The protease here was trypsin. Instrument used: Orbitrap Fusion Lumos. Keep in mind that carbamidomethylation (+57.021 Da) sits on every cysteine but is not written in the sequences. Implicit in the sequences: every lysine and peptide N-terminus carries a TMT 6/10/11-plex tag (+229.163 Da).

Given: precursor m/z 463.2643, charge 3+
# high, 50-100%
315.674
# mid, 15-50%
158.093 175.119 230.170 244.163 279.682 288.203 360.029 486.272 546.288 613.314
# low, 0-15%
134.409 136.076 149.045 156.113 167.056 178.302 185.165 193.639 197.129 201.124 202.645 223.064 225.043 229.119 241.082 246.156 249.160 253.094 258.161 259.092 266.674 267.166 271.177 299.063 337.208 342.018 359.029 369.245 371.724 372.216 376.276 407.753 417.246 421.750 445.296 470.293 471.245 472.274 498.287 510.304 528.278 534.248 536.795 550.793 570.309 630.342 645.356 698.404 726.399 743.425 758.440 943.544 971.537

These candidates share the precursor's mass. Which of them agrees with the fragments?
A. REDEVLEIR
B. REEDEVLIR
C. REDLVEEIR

C fits best. Matched b and y ions per candidate: 11 for A, 5 for B and 16 for C.

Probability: 0.99
Identified fragments:
y1: 175.119
y2: 288.203
y3: 417.246
y4: 546.288
y5: 645.356
y6: 758.440
b1 2+: 193.639
b2 2+: 258.161
b3: 630.342
b3 2+: 315.674
b4: 743.425
b4 2+: 372.216
b5 2+: 421.750
b6: 971.537
b6 2+: 486.272
b7 2+: 550.793
y1-NH3: 158.093
y2-NH3: 271.177
y4-H2O: 528.278
b2-NH3: 498.287
b3-NH3: 613.314
b4-NH3: 726.399
a6: 943.544
int DL-CO: 201.124
int DL: 229.119
int EE-H2O: 241.082
int EE: 259.092
int LVEE: 471.245
tag ion: 230.170